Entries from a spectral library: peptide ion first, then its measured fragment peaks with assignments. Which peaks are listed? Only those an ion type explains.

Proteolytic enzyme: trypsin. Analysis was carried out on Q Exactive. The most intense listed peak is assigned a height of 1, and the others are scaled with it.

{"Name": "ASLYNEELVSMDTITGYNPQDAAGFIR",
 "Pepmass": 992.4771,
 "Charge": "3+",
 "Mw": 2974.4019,
 "peaks": [[215.139,0.05,"internal TI"],[217.082,0.04,"internal DT"],[219.080,0.05,"internal SM"],[221.092,0.03,"internal GY"],[226.119,0.11,"internal PQ"],[244.093,0.05,"internal NE"],[254.150,0.14,"b3-H2O"],[272.160,0.05,"b3"],[278.114,0.11,"internal YN"],[288.203,0.15,"y2"],[322.140,0.03,"internal TGY"],[334.106,0.06,"internal SMD"],[341.145,0.03,"internal PQD"],[373.207,0.03,"internal TITG"],[435.154,0.06,"internal SMDT"],[436.182,0.05,"internal TGYN"],[486.220,0.06,"internal NEEL"],[492.293,0.16,"y4"],[536.201,0.03,"internal YNEE"],[563.329,0.11,"y5"],[634.368,0.20,"y6"],[661.282,0.03,"b6-NH3"],[678.309,0.03,"b6"],[749.394,0.14,"y7"],[807.351,0.04,"b7"],[877.453,0.05,"y8"],[920.433,0.05,"b8"],[974.506,1.00,"y9"],[1019.501,0.10,"b9"],[1088.551,0.34,"y10"],[1251.610,0.11,"y11"],[1308.633,0.23,"y12"],[1409.683,0.27,"y13"],[1435.637,0.04,"b13-H2O"]]}
Probability correct: 99%

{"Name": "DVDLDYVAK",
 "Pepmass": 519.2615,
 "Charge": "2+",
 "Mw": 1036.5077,
 "peaks": [[72.082,0.21,"imm(V)"],[84.081,0.08,"imm(K-NH3)"],[86.097,0.26,"imm(L/I)"],[88.040,0.05,"a1"],[129.102,0.11,"y1-H2O"],[130.086,0.05,"y1-NH3"],[136.076,0.15,"imm(Y)"],[147.113,0.08,"y1"],[187.108,1.00,"a2"],[201.123,0.08,"y2-NH3"],[215.103,0.11,"b2"],[218.150,0.11,"y2"],[229.118,0.06,"internal DL"],[279.098,0.03,"internal DY"],[317.218,0.06,"y3"],[330.130,0.03,"b3"],[334.177,0.01,"internal YVA"],[344.145,0.14,"internal DLD"],[378.166,0.03,"internal DYV"],[480.282,0.04,"y4"],[507.209,0.06,"internal DLDY"],[595.309,0.04,"y5"],[708.393,0.03,"y6"],[823.420,0.13,"y7"]]}
Probability correct: 99%

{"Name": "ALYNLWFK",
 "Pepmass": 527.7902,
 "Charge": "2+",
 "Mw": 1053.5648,
 "peaks": [[84.081,0.11,"imm(K-NH3)"],[86.097,1.00,"imm(L/I)"],[120.081,0.12,"imm(F)"],[129.102,0.08,"y1-H2O"],[130.086,0.04,"y1-NH3"],[136.076,0.50,"imm(Y)"],[147.113,0.10,"y1"],[157.134,0.78,"a2"],[159.092,0.14,"imm(W)"],[185.128,0.16,"b2"],[278.113,0.17,"internal YN"],[294.181,0.16,"y2"],[391.198,0.16,"internal LYN"],[414.214,0.04,"internal NLW"],[480.261,0.12,"y3"],[577.278,0.03,"internal YNLW"],[593.345,0.03,"y4"],[707.388,0.12,"y5"],[870.453,0.15,"y6"]]}
Probability correct: 99%